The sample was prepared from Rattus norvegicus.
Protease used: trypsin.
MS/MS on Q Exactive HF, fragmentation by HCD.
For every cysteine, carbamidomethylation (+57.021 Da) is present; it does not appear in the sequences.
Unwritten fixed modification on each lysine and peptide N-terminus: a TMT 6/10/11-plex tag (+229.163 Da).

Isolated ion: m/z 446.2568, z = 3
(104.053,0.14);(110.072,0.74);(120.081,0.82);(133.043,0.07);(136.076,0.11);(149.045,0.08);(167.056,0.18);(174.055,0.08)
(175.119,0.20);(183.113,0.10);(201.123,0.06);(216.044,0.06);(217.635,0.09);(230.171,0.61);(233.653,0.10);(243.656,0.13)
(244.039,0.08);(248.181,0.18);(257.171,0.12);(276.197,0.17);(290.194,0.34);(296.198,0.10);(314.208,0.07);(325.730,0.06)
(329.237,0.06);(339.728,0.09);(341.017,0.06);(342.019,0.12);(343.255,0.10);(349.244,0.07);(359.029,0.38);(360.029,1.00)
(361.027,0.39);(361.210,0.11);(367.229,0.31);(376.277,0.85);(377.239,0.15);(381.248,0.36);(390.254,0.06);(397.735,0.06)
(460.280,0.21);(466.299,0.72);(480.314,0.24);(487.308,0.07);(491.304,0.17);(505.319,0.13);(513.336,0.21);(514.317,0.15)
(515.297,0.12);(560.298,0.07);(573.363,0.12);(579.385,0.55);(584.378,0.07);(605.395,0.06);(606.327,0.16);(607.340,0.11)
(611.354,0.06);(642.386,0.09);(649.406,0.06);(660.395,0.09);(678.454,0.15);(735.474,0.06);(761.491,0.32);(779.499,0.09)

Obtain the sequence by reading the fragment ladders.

The precursor ion at m/z 446.2568 carries charge 3+, so its neutral mass is 1335.749 Da.

y series, read from the C-terminus, beginning at water plus a proton (19.018):
y1 376.277: +357.259 = K(+229.16)
y2 491.304: +115.027 = D
y3 606.327: +115.023 = D
How far from the last y ion to MH+? 730.43 = an open gap

b series, reading in from the N-terminus, initial value a proton (1.007):
b1 361.210: +360.203 = M with the terminal +229.16
b2 460.280: +99.070 = V
b3 573.363: +113.083 = L/I
b4 660.395: +87.032 = S

Joining the ladders at b 660.395 and y 606.327: 71.04 = A

The spectrum is assigned to MVLSADDK, calculated mass 1335.747 Da. The mass differences alone cannot distinguish L from I.

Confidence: confident, 99%
What each peak is: 376.277 is y1, 230.171 is cleaved tag, 460.280 is b2, 491.304 is y2, 606.327 is y3, 104.053 is Imm-M, 573.363 is b3, 361.210 is b1, 642.386 is b4-18, 660.395 is b4